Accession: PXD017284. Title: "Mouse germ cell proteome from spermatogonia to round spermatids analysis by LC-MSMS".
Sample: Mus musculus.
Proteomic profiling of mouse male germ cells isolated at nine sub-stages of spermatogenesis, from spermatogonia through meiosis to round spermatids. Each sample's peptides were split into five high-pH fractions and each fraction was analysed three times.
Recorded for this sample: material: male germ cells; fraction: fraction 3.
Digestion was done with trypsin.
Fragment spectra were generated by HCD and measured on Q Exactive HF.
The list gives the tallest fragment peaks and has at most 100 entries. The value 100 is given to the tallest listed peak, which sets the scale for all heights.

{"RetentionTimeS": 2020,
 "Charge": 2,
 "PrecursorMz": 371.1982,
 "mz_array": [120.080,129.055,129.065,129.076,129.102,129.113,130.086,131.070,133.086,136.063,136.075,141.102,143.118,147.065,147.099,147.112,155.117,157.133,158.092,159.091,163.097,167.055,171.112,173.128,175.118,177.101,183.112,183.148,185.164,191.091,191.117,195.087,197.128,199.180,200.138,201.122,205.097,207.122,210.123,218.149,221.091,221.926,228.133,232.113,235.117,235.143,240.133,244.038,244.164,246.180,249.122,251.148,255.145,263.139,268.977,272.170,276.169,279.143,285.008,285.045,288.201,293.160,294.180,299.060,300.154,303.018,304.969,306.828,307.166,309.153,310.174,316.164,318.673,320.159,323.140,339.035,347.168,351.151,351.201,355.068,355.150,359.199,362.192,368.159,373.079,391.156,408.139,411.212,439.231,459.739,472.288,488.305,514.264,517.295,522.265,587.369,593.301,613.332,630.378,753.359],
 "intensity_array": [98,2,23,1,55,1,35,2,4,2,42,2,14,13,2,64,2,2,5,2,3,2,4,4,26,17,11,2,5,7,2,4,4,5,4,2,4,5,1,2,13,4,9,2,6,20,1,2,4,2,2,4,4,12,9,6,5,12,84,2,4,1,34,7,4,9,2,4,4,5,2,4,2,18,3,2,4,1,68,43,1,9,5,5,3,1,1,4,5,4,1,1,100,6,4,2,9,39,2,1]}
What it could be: {"GAVYGFK": "very strong, 98%"}
Mods: none | Molecular formula: C36H52N8O9 | Calculated monoisotopic mass: 740.3857 Da | Mass error: -5.2 ppm | Intensity explained: 62% | Cleavages seen: 5 of 6 | Order taken from the database: G1-A2
Explained peaks:
ion	m/z
y4	514.264
F immonium	120.080
y3	351.201
y1	147.112
y1-18	129.102
Y immonium	136.075
y5	613.332
y1-17	130.086
y2	294.180
b2	129.065
internal VY-28	235.143
internal VYG	320.159
internal GF-28	177.101
internal AV-28	143.118
internal YG	221.091
internal VY	263.139
b3	228.133
internal YGF	368.159
y2-18	276.169
precursor-18^2	362.192
y5^2	307.166
internal GF	205.097
internal AV	171.112
a3	200.138
y4-17^2	249.122
b3-18	210.123